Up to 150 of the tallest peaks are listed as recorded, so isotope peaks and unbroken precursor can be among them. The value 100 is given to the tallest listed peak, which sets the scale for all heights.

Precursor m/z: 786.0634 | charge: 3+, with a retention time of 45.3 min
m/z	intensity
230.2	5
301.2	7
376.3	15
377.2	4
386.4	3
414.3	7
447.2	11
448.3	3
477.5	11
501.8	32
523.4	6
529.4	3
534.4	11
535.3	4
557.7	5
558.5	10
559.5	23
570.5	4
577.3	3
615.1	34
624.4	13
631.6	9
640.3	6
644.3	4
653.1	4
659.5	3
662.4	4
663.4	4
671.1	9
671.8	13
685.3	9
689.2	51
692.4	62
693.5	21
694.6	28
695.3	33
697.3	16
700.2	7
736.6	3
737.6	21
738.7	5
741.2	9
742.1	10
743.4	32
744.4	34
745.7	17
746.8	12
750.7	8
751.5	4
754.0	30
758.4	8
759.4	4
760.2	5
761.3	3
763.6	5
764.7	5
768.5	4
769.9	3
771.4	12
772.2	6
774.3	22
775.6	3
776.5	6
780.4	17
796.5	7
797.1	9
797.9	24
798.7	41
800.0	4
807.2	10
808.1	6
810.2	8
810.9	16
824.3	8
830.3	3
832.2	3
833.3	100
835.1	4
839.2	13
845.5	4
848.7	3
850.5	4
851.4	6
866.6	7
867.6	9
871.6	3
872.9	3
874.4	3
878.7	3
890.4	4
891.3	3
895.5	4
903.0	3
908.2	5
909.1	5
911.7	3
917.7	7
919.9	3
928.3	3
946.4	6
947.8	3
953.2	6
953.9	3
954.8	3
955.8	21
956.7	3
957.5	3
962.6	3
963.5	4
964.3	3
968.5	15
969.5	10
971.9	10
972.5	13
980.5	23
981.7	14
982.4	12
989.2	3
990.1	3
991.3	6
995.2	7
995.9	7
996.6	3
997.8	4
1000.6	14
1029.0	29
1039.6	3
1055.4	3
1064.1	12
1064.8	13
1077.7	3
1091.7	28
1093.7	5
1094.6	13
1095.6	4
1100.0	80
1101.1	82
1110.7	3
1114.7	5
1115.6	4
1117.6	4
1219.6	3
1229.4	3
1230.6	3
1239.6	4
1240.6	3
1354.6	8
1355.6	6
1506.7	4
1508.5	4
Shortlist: {"[TMT6plex]-AIYDFEAAEDNELTFK[TMT6plex] with a sodium ion in place of a proton (+21.982 Da) (unlocalised)": 0.90}
Protein match: Signal transducing adapter molecule 1 (STAM, Q92783)
Position in protein: 217-232
What each peak is:
y12^2 833.3
b4 692.4
b10^2 689.2
y8-H2O^2 615.1
y10^2 695.3
y15^2 1029.0
y6 980.5
y7^2 or b3-H2O 559.5
b4 iso1 693.5
y4 737.6
precursor-H2O^3 780.4
b6 968.5
y1 376.3
y6 iso1 981.7
y3 624.4
b6 iso1 969.5
y14^2 971.9
b1 301.2
y5 866.6
b2 414.3
y2 523.4
y4 iso1 738.7
y1 iso1 377.2
b9 1239.6
y7 1117.6
b9 iso1 1240.6
b8 1110.7
b7 1039.6
b3 577.3

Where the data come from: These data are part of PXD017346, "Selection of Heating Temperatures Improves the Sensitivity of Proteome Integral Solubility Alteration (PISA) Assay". Species of origin: Homo sapiens. Sample conditions: material: cell line lysate. Proteolysis: trypsin. Mass spectrometer Orbitrap Fusion, fragmentation CID. MS2 resolution: low (0.5 m/z tolerance).